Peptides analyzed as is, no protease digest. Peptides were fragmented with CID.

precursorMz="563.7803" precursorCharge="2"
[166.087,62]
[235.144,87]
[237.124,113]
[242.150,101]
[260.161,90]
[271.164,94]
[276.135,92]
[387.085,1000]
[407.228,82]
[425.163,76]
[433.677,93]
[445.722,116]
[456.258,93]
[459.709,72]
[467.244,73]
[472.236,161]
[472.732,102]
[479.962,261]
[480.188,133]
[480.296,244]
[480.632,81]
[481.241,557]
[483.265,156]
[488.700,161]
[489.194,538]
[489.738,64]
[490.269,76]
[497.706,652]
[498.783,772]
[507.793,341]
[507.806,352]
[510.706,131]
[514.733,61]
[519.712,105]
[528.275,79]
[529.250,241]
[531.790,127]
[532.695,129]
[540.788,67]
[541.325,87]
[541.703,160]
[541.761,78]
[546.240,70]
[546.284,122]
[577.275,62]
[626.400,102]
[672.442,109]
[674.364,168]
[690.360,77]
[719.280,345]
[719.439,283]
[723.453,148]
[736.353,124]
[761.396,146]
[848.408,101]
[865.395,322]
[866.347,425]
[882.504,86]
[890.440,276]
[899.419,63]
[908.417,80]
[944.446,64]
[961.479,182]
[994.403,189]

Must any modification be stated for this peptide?
No reportable modification.

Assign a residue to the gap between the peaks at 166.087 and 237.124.
The spacing comes out at 71.037. That corresponds to alanine (A), residue mass 71.037.

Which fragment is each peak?
166.087 = y1, 237.124 = y2, 577.275 = b4, 690.360 = b5, 761.396 = b6, 890.440 = b7, 445.722 = b7²⁺, 961.479 = b8, 481.241 = b8²⁺, 944.446 = b8-NH3, 472.236 = b8-H2O²⁺, 472.732 = b8-NH3²⁺

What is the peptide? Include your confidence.
1. QRYELAEAF (secure)
Probable second peptide in the scan: SRDDNMFQI/2 at m/z 563.25, with 260.161 = y2, 407.228 = y3, 719.280 = b6, 866.347 = b7, 994.403 = b8